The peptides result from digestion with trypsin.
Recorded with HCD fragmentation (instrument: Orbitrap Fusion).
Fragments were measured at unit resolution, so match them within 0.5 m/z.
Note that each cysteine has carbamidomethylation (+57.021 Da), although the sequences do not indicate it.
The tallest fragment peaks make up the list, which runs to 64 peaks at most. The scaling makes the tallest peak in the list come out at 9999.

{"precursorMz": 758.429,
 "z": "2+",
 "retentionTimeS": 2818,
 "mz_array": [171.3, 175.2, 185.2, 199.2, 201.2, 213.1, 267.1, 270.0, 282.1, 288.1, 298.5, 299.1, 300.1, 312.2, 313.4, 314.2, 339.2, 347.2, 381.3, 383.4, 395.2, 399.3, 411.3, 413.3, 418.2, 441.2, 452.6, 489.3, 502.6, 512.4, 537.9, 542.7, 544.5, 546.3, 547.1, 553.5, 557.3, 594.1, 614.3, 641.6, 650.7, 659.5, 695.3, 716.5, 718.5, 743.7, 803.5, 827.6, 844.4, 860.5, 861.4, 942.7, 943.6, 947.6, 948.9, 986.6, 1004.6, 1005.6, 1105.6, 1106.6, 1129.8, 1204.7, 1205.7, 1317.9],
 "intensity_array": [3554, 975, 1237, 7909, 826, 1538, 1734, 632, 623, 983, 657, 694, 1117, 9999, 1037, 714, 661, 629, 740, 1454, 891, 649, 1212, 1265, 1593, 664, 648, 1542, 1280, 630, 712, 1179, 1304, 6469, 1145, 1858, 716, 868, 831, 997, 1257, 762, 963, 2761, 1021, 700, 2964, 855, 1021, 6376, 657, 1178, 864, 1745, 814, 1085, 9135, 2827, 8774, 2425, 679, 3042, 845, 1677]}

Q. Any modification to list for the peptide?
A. Modifications to report: none.

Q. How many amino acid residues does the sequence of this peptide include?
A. Residue count: 17.

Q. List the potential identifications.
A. VVIVTGSGSGIGAATAR (confidence 99%)

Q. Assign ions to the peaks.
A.
a2: 171.3
y1: 175.2
b2: 199.2
b3: 312.2
y3: 347.2
a4: 383.4
b4: 411.3
y4: 418.2
y5: 489.3
b5: 512.4
y6: 546.3
y6 M+1: 547.1
y13^2: 553.5
b8-H2O: 695.3
y8: 716.5
y9: 803.5
y10: 860.5
y10 M+1: 861.4
y11: 947.6
y12-H2O: 986.6
y12: 1004.6
y12 M+1: 1005.6
y13: 1105.6
y13 M+1: 1106.6
y14: 1204.7
y14 M+1: 1205.7
y15: 1317.9

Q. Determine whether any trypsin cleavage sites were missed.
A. There are none.

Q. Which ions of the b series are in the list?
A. b2, b3, b4 and b5.

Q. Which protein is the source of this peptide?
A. SDR family oxidoreductase (KEC54_07635, A0AAX3WIL1), residues 8 to 24 (other genes whose proteins hold it: 1).